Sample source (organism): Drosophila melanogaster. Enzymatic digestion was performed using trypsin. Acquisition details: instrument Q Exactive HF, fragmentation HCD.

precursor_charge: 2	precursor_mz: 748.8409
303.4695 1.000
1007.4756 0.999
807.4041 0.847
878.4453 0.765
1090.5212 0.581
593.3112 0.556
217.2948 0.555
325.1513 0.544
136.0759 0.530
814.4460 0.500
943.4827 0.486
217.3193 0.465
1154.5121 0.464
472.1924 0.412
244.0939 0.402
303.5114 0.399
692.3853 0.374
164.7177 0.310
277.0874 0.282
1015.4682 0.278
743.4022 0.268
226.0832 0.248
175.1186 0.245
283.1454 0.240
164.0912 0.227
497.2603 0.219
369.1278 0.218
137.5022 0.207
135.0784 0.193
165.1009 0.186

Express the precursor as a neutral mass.
It comes to 1495.667 Da, via (m/z − 1.00728) × 2.

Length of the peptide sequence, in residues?
13 amino acid residues.

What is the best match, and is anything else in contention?
ENVM[Oxidation]EADVSM[Oxidation]AIR (confident, 99%)

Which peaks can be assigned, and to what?
y1 at 175.1186; y5 at 593.3112; y6 at 692.3853; y7 at 807.4041; y8 at 878.4453; y9 at 1007.4756; y10 at 1154.5121; b2 at 244.0939; y7-CH4SO at 743.4022; y8-CH4SO at 814.4460; y9-CH4SO at 943.4827; y10-CH4SO at 1090.5212; b2-H2O at 226.0832; b3-H2O at 325.1513; b4-H2O at 472.1924; internal M[Oxidation]E at 277.0874

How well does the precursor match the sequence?
+1.7 ppm, based on a calculated m/z of 748.8396.

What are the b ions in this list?
b2.

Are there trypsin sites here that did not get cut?
Zero missed sites.